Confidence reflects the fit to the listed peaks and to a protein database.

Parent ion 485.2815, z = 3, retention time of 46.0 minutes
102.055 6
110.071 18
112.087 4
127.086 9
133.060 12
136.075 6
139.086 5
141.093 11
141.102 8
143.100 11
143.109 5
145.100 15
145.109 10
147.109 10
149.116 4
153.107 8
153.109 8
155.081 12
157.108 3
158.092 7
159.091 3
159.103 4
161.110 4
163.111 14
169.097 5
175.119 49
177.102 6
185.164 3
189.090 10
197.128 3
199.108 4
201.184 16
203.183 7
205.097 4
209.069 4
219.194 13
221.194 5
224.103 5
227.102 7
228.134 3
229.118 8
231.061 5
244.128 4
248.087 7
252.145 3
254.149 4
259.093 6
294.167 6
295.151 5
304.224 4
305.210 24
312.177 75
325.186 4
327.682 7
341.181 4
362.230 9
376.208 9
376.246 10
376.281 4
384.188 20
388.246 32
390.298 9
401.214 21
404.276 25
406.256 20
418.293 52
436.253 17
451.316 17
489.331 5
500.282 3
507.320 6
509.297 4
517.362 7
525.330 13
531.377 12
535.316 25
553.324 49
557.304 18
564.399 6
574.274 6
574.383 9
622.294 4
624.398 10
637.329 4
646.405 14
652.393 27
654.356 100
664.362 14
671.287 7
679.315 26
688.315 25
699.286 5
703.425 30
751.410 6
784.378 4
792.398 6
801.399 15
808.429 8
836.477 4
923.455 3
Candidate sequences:
* (itraq8)-ILDGPPGVPER - 99%
Molecular formula: C58[13C]7H108N17[15N]O19 | Calculated monoisotopic mass: 1452.8243 Da | Matched intensity: 34% | Precursor neutral mass: 1452.823 Da
Explained peaks: imm. E 102.055, imm. R-NH3 112.087, y1-H2O 157.108, y1-NH3 158.092, y1 175.119, int(PGV) 254.149, cleaved tag 305.210, y6^2 327.682, y7^2 376.208, y3-NH3 384.188, a1 390.298, y3 401.214, b1 418.293, y4 500.282, b2 531.377, y5 557.304, y6-NH3 637.329, b3 646.405, y6 654.356, b4 703.425, y7 751.410, y8 808.429, y9 923.455
Probably co-isolated: (itraq8)-TFVINFDHR, charge 3, m/z 484.93; its peaks: y2 312.177, b2 553.324, y4 574.274, b3 652.393, y5 688.315, y6 801.399

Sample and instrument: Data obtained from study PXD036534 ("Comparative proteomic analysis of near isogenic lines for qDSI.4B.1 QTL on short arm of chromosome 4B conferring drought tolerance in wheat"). Sample: Triticum aestivum. Sample conditions: strain: near-isogenic line pair qDSI.4B.1-8; material: flag leaf; time: 7 days after anthesis; fraction: 8. Proteolysis: trypsin. The experiment used Q Exactive HF as its mass spectrometer.